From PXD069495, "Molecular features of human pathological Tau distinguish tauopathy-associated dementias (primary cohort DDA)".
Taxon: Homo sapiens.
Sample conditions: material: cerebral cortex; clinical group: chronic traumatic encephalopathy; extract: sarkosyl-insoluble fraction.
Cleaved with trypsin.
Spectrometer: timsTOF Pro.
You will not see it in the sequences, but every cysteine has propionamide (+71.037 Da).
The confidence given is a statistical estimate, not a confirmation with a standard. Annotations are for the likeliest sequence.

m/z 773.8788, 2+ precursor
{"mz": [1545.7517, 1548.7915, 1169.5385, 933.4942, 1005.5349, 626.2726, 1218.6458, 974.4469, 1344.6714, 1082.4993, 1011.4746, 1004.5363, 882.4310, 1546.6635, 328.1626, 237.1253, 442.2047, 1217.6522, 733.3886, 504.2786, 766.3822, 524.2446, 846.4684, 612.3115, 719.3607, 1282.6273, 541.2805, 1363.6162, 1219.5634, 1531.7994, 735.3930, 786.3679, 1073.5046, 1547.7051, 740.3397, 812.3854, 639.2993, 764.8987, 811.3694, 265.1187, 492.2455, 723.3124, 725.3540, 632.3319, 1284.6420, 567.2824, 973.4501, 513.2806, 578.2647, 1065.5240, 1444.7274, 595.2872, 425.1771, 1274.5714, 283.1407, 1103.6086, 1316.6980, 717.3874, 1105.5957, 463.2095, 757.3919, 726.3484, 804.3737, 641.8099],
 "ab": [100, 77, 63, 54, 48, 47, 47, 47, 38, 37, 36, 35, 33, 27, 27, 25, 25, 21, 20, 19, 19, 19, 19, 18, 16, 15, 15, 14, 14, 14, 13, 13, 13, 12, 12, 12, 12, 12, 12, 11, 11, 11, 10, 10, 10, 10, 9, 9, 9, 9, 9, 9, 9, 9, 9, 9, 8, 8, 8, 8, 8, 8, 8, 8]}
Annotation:
237.1253,a2
265.1187,b2
492.2455,y4
641.8099,y11++
719.3607,y6
882.4310,y7
1011.4746,y8
1082.4993,y9
1169.5385,y10
1282.6273,y11
Likeliest peptide: TYLSAEYNLETSR (almost certain)
Formula: C67H103N17O25; Theoretical neutral mass: 1545.7311 Da; Precursor error: +7.7 ppm; Share of listed intensity explained: 19%; Bonds covered: 7 of 12; Precursor neutral mass: 1545.743 Da; Residues whose order the peaks leave open: T1-Y2, N8-L9, E10-R13